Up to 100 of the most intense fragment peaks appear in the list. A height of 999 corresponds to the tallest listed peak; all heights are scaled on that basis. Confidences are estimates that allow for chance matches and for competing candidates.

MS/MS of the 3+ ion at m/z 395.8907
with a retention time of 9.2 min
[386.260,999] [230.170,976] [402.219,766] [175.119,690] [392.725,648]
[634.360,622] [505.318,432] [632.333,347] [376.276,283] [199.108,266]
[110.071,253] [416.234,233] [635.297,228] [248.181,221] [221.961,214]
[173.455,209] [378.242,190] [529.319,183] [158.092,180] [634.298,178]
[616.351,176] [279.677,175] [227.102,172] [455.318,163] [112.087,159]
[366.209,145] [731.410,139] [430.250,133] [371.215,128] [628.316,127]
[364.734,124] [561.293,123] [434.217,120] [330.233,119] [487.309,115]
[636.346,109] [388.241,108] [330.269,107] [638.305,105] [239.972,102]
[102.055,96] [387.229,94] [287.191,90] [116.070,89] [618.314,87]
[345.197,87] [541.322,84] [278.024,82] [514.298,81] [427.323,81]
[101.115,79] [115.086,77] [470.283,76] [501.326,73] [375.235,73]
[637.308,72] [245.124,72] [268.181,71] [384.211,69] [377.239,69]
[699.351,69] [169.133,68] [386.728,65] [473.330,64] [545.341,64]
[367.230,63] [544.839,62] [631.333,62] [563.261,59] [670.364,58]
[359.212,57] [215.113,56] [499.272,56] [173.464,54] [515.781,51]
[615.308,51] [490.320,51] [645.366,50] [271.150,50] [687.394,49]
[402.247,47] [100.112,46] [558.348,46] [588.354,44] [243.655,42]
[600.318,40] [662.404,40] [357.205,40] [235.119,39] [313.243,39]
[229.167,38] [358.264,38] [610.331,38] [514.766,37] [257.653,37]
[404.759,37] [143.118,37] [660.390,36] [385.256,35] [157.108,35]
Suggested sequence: [TMT6plex]-GDPEAVGRR, probability 99%
Formula: C46[13C]4H85N16[15N]O16 | Theoretical neutral mass: 1184.6465 Da | Protein match: Uncharacterized protein C1orf202 (C1orf202, A0A1W2PPE3) | Species: Homo sapiens | Precursor neutral mass: 1184.650 Da
Labelled peaks: immonium E = 102.055, immonium R-NH3 = 112.087, y1-H2O+ = 157.108, y1-NH3+ = 158.092, y1+ = 175.119, whole tag = 230.170, y5++ = 279.677, b1+ = 287.191, y3-NH3+ = 371.215, b2-H2O+ = 384.211, y3+ = 388.241, y7++ = 392.725, b2+ = 402.219, y4-NH3+ = 470.283, y4+ = 487.309, b3+ = 499.272, y5-NH3+ = 541.322, y5+ = 558.348, a4+ = 600.318, int(PEAVGR) = 610.331, b4+ = 628.316, y6-NH3+ = 670.364, y6+ = 687.394, b5+ = 699.351

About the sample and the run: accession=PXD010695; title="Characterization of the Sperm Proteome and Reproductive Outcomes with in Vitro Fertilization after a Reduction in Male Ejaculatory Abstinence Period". The material is from Homo sapiens. Recorded for this sample: material: sperm from semen; clinical group: normal. enzyme=trypsin. The measurements used Orbitrap Fusion as the mass spectrometer and HCD for fragmentation.